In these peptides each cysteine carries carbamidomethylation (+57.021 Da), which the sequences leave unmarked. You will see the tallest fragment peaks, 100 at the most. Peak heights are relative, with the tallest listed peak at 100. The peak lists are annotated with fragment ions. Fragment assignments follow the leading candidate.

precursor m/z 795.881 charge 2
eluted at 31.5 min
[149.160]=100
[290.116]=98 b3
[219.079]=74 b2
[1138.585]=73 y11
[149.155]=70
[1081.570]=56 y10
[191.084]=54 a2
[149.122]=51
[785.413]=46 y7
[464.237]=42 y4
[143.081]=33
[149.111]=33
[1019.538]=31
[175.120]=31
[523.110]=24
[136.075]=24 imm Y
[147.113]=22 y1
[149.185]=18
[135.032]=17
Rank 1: SMAYGPAQHAISTEK [99%]
Theoretical neutral mass: 1589.7508 Da; Intensity explained: 55%; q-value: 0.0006; Source protein: 14 kDa phosphohistidine phosphatase (PHPT1, Q9NRX4); Location: 94-108; Taxon: Homo sapiens

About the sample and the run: Biological source: Homo sapiens. Conditions of this sample: material: retinal pigment epithelium, organelle-enriched fraction; clinical group: early AMD (Minnesota Grading System stage 2). Enzyme used for proteolysis: trypsin. The experiment used Orbitrap Fusion Lumos as its mass spectrometer.